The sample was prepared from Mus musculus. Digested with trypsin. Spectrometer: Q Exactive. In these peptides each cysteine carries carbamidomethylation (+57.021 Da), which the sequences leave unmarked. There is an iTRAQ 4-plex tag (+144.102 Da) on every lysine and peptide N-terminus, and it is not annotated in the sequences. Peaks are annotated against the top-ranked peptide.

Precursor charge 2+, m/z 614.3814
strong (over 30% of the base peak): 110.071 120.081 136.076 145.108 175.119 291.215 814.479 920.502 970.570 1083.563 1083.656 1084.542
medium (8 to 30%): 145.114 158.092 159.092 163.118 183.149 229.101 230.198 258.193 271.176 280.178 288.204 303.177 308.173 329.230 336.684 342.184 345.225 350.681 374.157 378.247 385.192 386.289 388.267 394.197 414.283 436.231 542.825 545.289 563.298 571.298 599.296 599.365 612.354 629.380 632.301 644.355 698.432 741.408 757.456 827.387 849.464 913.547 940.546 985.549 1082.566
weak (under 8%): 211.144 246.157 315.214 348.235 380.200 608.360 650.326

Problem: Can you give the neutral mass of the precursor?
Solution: Result 1226.748 Da; calc: (m/z − 1.00728) × 2.

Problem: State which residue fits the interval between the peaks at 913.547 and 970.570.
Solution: The spacing of 57.023 matches glycine (G), whose residue mass is 57.021.

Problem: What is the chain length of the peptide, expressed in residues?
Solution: 11 amino acid residues.

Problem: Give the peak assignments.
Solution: 175.119 -> y1, 970.570 -> y10, 145.108 -> tag ion, 814.479 -> y8, 698.432 -> b7, 599.365 -> b6, 258.193 -> b1, 386.289 -> a3, 158.092 -> y1-NH3, 414.283 -> b3, 230.198 -> a1, 913.547 -> y9, 757.456 -> y7, 315.214 -> b2

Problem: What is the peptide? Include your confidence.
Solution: LGVGGAVLLER (95%); else LGVGGAVLELR (5%)

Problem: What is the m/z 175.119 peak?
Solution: m/z 175.119 is y1: the last residue (R), charge 1+.

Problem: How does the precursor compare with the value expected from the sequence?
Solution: Against the calculated m/z of 614.3807, the error is +1.1 ppm.